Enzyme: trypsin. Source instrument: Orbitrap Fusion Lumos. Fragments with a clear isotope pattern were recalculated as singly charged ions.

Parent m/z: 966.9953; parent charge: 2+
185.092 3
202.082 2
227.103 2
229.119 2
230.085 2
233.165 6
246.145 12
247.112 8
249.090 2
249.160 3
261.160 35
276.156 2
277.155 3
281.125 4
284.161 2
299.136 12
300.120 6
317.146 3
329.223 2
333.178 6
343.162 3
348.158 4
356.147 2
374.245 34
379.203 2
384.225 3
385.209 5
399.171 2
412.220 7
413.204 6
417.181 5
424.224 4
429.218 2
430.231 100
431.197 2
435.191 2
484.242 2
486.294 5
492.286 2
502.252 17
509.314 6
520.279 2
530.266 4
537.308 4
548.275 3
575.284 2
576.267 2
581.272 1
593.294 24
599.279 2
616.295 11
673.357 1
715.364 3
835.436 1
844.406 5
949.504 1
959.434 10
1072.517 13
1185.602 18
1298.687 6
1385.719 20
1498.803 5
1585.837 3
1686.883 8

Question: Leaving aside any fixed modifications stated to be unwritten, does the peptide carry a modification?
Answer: Yes, it is modified: oxidation on M2.

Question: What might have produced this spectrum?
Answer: VM(ox)TSISILLDEVNPEEK
How sure: 0.99

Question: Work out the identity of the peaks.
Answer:
  247.11 b2
  276.16 y2
  284.16 b3-CH4SO
  343.16 EVN internal
  348.16 b3
  356.15 PEE internal
  417.18 b4-H2O
  435.19 b4
  484.24 y4-H2O
  502.25 y4
  520.28 a5
  530.27 b5-H2O
  548.28 b5
  616.30 y5
  715.36 y6
  835.44 y15-NH3^2+
  844.41 y7
  959.43 y8
  1072.52 y9
  1185.60 y10
  1298.69 y11
  1385.72 y12
  1498.80 y13
  1585.84 y14
  1686.88 y15

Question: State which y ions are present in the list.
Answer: y2, y4, y5, y6, y7, y8, y9, y10, y11, y12, y13, y14 and y15.

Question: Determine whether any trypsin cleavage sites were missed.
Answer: There are none.

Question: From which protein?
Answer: Coatomer subunit beta (SEC26, P41810), residues 623 to 639.